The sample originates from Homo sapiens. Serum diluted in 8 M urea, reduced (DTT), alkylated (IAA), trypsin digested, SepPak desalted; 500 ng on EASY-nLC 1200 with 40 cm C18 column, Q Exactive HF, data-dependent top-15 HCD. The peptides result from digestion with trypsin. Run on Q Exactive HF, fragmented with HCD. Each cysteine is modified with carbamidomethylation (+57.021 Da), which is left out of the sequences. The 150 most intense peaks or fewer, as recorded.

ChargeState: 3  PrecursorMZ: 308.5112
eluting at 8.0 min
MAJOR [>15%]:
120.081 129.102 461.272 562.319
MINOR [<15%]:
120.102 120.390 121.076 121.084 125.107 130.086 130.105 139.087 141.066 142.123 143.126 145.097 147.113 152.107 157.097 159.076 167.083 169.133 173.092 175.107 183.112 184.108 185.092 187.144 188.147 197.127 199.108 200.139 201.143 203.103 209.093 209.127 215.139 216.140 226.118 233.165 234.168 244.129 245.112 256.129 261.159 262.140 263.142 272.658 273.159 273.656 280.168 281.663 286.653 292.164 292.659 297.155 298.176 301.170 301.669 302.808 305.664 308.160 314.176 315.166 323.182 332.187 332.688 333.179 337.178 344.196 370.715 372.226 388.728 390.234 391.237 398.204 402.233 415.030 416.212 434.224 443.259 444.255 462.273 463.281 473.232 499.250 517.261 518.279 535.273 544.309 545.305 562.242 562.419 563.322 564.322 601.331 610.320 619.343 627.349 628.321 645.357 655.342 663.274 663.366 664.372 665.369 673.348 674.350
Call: FLTTAKDK
Conf.: 0.99
Elemental formula: C42H70N10O13
Calculated monoisotopic mass: 922.5124 Da
Precursor mass error: -0.7 ppm
Share of listed intensity explained: 81%
From protein: Complement C3 (C3, P01024)
Residues: 1210-1217
Residues whose order the peaks leave open: none
Fragment matches: 147.113: y1 | 262.140: y2 | 390.234: y3 | 461.272: y4 | 562.319: y5 | 281.663: y5^2 | 663.366: y6 | 332.187: y6^2 | 388.728: y7^2 | 261.159: b2 | 129.102: y1-H2O | 130.086: y1-NH3 | 244.129: y2-H2O | 245.112: y2-NH3 | 372.226: y3-H2O | 443.259: y4-H2O | 544.309: y5-H2O | 272.658: y5-H2O^2 | 344.196: b3-H2O | 645.357: b6-NH3 | 323.182: b6-NH3^2 | 233.165: a2 | 145.097: TA-CO internal | 173.092: TA internal | 175.107: TT-CO internal | 185.092: TT-H2O internal | 187.144: LT-CO internal | 197.127: LT-H2O internal | 200.139: AK internal | 203.103: TT internal | 215.139: LT internal | 315.166: AKD internal | 402.233: TTAK internal | 416.212: TAKD internal | 120.081: imm(F) | 130.105: y1-H2O iso1 | 188.147: LT-CO internal iso1 | 201.143: AK internal iso1 | 216.140: LT internal iso1 | 234.168: a2 iso1 | 263.142: y2 iso1 | 273.159: y5-H2O^2 iso1 | 332.688: y6^2 iso1 | 391.237: y3 iso1 | 462.273: y4 iso1 | 463.281: y4 iso2 | 563.322: y5 iso1 | 564.322: y5 iso2 | 664.372: y6 iso1